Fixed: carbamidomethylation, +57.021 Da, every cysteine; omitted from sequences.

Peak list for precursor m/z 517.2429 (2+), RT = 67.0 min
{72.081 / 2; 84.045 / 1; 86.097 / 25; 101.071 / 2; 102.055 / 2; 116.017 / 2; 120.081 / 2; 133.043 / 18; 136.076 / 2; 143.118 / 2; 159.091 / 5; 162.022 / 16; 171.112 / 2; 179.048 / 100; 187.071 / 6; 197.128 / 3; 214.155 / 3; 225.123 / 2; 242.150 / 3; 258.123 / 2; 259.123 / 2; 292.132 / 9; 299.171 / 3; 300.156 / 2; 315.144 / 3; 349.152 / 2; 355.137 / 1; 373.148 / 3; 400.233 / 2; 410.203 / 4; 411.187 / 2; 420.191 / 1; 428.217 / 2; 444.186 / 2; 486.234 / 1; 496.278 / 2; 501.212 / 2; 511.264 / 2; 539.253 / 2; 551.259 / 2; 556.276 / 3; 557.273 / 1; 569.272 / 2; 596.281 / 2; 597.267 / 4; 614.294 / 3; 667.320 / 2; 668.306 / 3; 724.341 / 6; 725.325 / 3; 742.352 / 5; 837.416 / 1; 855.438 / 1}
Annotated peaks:
imm E-H2O	84.045
imm L/I	86.097
a_1	101.071
imm E	102.055
imm C(cam)	133.043
internal LG-CO	143.118
imm W	159.091
internal LG	171.112
y_1	179.048
internal GE	187.071
a_2	214.155
b_2-NH3	225.123
b_2	242.150
internal WA	258.123
y_2	292.132
b_3	299.171
internal LGE	300.156
internal WAG	315.144
y_3	349.152
internal GEW-H2O	355.137
internal GEW	373.148
b_4-H2O	410.203
b_4-NH3	411.187
y_4	420.191
b_4	428.217
internal GEWA	444.186
internal LGEW	486.234
b_5-H2O	596.281
b_5-NH3	597.267
b_5	614.294
b_6-H2O	667.320
b_6-NH3	668.306
b_7-H2O	724.341
b_7-NH3	725.325
b_7	742.352
b_8	855.438
Peptide matches:
#1 QLGEWAGLC (0.99)
PTMs: only the fixed ones; Chemical formula: C45H68N12O14S; Theoretical neutral mass: 1032.4699 Da; Error: +1.3 ppm; Cleavages seen: 7 of 8; Protein match: 40S ribosomal protein S12 (SMACR_02194, A0A8S8ZUY9); Protein positions: 100-108; Taxon: Sordaria macrospora; Neutral mass: 1032.471 Da; Peptide ends: one end was not made by the enzyme; Stretches of unproven order: Q1-L2

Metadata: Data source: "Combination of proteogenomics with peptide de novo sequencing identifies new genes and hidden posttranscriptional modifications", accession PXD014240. Sample species: Sordaria macrospora. Sample conditions: strain: R19027 (wild type); genotype: wild type; genome: PRJNA391581; material: mycelium; time: 7 days; medium: BMM liquid medium; method: trypsin digestion, pH 8. Cleaved with trypsin.